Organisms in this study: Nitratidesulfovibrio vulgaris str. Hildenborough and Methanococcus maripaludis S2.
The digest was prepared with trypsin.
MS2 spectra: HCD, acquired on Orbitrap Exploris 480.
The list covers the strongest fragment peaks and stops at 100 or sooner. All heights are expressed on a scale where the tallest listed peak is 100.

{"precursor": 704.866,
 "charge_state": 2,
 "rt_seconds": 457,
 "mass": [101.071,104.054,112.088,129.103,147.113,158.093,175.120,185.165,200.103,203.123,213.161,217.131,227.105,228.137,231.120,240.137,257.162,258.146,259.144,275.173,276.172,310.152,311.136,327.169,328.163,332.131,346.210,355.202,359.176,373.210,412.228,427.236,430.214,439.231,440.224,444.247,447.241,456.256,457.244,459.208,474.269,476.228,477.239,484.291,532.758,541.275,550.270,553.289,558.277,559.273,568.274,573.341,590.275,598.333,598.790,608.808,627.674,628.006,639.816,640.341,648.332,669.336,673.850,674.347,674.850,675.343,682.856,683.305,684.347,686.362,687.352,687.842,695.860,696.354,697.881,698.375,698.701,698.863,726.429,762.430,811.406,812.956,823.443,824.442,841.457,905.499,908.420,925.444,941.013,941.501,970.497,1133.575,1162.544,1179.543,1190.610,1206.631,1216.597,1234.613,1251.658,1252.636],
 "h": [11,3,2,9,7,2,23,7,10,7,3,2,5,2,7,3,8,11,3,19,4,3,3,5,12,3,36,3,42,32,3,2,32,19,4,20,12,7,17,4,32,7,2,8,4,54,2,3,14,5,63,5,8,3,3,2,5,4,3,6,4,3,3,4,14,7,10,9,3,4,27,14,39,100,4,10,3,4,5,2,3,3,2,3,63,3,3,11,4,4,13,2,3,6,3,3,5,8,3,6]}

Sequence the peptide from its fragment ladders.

Precursor record: m/z 704.866 | charge 2+ | neutral mass 1407.717 Da.

y-ion ladder, read starting at the C-terminus, from H2O plus a proton (19.018):
y1 175.120: +156.102 = R
y2 276.172: +101.052 = T
y3 439.231: +163.059 = Y
y4 568.274: +129.043 = E
y5 683.305: +115.031 = D
y6 811.406: +128.101 = K
y7 925.444: +114.038 = N
Gap from the last y ion to MH+: 483.28 = an unassigned stretch

b ladder, read from the N-terminal end, beginning with a proton (1.007):
b2 213.161: +212.154 = a gap that may be L/I + V (this step gives no order)
b4 484.291: +271.130 = a gap that may be D + R (this step gives no order)
b5 598.333: +114.042 = N
b6 726.429: +128.096 = K
b7 841.457: +115.028 = D
b8 970.497: +129.040 = E
b9 1133.575: +163.078 = Y
b10 1234.613: +101.038 = T
Between the last b ion and the whole peptide (MH+ - H2O): 156.10 = R

Putting the steps together: <gap 212.154><gap 271.130>NKDEYTR. This is not a full sequence.

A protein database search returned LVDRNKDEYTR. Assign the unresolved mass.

- LV: calculated 212.152, observed 212.154
- DR: calculated 271.128, observed 271.130
Total: 1407.711 Da calculated, 1407.717 Da from the precursor.

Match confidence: 99%
Matched peaks: 112.088: immonium R-NH3 | 158.093: y1-NH3 | 175.120: y1 | 185.165: a2 | 213.161: b2 | 259.144: y2-NH3 | 276.172: y2 | 355.202: b6-NH3^2 | 412.228: b7-H2O^2 | 439.231: y3 | 477.239: b8-NH3^2 | 484.291: b4 | 532.758: y8-NH3^2 | 541.275: y8^2 | 550.270: y4-H2O | 558.277: b9-H2O^2 | 568.274: y4 | 590.275: y9-NH3^2 | 598.333: b5 | 598.790: y9^2 | 608.808: b10-H2O^2 | 639.816: y10-NH3^2 | 648.332: y10^2 | 683.305: y5 | 695.860: precursor-H2O^2 | 696.354: precursor-NH3^2 | 726.429: b6 | 811.406: y6 | 823.443: b7-H2O | 824.442: b7-NH3 | 841.457: b7 | 908.420: y7-NH3 | 925.444: y7 | 970.497: b8 | 1133.575: b9 | 1179.543: y9-NH3 | 1216.597: b10-H2O | 1234.613: b10